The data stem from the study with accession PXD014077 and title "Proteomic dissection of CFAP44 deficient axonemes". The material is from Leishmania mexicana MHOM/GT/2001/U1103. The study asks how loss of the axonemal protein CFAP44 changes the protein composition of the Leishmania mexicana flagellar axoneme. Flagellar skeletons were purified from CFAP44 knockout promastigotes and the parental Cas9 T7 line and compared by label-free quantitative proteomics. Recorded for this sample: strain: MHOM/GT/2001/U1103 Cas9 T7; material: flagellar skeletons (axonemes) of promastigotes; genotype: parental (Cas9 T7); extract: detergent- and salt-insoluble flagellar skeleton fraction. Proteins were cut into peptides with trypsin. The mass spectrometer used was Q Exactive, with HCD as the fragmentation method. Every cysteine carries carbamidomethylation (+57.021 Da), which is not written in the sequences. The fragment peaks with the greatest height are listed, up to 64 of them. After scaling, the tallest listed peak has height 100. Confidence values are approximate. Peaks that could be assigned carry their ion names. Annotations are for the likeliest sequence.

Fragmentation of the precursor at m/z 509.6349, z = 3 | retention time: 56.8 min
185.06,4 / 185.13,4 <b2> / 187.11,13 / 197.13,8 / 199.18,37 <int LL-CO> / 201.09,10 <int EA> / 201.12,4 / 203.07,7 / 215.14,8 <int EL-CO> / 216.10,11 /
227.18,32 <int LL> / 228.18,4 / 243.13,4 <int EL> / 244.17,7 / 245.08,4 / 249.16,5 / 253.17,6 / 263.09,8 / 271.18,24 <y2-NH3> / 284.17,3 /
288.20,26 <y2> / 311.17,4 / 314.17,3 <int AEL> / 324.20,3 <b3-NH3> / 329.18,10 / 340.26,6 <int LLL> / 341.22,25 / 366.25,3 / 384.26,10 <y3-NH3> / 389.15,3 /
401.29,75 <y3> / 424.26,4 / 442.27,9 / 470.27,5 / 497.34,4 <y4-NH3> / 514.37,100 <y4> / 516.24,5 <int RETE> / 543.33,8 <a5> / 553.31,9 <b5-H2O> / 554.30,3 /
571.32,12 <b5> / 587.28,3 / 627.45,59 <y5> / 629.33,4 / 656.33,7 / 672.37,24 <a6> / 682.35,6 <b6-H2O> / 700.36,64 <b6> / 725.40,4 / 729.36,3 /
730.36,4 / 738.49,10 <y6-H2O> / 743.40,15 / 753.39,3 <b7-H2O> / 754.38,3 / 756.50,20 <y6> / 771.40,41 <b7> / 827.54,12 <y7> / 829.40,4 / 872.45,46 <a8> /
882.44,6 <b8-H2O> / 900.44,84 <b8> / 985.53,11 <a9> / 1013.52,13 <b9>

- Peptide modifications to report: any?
  Negative.

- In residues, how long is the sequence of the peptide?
  The peptide has 13 residues.

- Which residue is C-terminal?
  R, arginine.

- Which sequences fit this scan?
  ALRETEAELLLLR - 99%